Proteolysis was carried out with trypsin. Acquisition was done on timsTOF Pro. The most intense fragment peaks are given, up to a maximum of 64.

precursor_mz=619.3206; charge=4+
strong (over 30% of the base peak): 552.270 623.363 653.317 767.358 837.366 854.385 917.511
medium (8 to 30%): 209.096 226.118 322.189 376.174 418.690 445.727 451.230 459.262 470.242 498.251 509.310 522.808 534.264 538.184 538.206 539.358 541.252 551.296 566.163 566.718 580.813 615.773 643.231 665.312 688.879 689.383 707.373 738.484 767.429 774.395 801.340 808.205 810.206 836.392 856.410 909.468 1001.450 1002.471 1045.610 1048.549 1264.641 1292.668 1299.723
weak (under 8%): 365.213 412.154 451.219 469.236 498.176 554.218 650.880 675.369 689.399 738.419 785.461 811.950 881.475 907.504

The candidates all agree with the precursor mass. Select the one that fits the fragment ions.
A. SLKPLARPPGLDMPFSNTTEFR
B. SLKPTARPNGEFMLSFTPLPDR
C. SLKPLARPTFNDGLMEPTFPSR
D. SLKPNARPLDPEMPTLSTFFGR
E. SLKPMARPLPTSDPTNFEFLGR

Choose A, SLKPLARPPGLDMPFSNTTEFR. Matching b and y ions: 13 for A, 0 for B, 1 for C, 1 for D and 0 for E.

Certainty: 0.99
Identified fragments:
- y7, 854.385
- b12 2+, 623.363
- y6, 767.358
- y4, 552.270
- y5, 653.317
- y7-NH3, 837.366
- y7-H2O, 836.392
- b13 2+ 13C, 689.383
- b13 2+, 688.879
- y8, 1001.450
- b10 2+, 509.310
- y4-H2O, 534.264
- y9-NH3 2+, 541.252
- y7-H2O 2+, 418.690
- y2, 322.189
- b5, 539.358
- y3, 451.230
- y3 2+, 226.118
- b19 3+, 675.369
- int(PPGL), 365.213